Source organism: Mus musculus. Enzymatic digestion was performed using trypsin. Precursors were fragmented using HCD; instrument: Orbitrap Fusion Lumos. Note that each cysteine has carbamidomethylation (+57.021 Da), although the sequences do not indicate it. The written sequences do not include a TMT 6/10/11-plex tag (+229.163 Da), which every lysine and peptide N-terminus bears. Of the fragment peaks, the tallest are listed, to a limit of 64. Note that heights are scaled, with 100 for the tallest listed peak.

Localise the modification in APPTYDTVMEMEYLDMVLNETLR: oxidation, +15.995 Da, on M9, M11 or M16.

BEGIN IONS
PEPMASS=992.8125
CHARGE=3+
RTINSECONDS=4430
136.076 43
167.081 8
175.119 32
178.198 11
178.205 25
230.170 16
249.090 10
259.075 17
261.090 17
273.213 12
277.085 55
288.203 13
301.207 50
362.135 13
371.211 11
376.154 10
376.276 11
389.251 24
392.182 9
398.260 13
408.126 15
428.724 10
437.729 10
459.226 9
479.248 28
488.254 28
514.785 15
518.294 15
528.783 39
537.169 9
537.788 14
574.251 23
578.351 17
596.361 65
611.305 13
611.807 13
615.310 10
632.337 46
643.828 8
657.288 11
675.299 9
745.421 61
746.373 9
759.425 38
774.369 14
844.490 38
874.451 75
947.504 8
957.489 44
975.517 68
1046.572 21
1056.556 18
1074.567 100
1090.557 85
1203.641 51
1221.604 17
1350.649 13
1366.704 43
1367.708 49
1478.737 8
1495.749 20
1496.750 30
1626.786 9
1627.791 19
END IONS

Assigned site M9: APPTYDTVM[Oxidation]EMEYLDMVLNETLR. b9 at 1221.604, b10 at 1350.649 and y13 at 1626.786 will fit M9 but will not fit M11. Looking at y9 at 1090.557, y10 at 1203.641 and y11 at 1366.704, the match is with M9, not with M16.

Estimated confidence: 99%
Fragment matches:
1074.567	b8
1090.557	y9
874.451	b6
596.361	b4
745.421	y6
277.085	int(M[Oxidation]E)
1203.641	y10
301.207	b1
1367.708	y11 isotope
632.337	y5
957.489	b7-H2O
136.076	imm. Y
1366.704	y11
844.490	y7
759.425	b5
175.119	y1
1496.750	y12 isotope
389.251	y3
574.251	int(PPTYD)
1046.572	a8
1495.749	y12
1056.556	b8-H2O
261.090	int(EM)
259.075	int(M[Oxidation]E-H2O)
1221.604	b9
578.351	b4-H2O
230.170	intact tag
518.294	y4
408.126	int(M[Oxidation]EM)
288.203	y2
1350.649	b10
398.260	b2
273.213	a1
615.310	y5-NH3
249.090	int(M[Oxidation]E-CO)
376.154	int(VM[Oxidation]E)
392.182	int(YLD)
1626.786	y13
537.169	int(M[Oxidation]EME)
459.226	int(PPTY)
675.299	int(PPTYDT)